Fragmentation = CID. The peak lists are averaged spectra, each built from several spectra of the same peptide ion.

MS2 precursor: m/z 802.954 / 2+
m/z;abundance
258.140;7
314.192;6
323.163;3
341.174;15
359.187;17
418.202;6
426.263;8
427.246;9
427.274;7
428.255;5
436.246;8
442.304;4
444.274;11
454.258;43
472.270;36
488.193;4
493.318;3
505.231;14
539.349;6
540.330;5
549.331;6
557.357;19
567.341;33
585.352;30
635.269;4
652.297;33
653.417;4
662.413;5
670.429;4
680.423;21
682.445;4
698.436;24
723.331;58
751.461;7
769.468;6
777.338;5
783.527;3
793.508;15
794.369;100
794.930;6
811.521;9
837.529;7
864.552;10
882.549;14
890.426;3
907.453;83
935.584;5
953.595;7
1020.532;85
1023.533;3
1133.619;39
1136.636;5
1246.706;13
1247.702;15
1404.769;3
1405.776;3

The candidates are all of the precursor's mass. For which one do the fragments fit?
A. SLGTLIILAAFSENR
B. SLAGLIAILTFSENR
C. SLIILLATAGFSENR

A, peptide SLGTLIILAAFSENR. For the b and y ions, the match counts are 18 for A, 5 for B and 5 for C.

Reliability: secure
Ion assignments:
ion	m/z
b3	258.140
b4-18	341.174
b4	359.187
y3	418.202
a5	444.274
b5-18	454.258
b5	472.270
y4	505.231
a6	557.357
b6-18	567.341
b6	585.352
y5-17	635.269
y5	652.297
b7-18	680.423
b7	698.436
y6	723.331
y7-17	777.338
a8	783.527
b8-18	793.508
y7	794.369
b8	811.521
b9-18	864.552
b9	882.549
y8-17	890.426
y8	907.453
b10-18	935.584
b10	953.595
y9	1020.532
y10	1133.619
y11	1246.706
y11 isotope	1247.702
y13	1404.769
y13 isotope	1405.776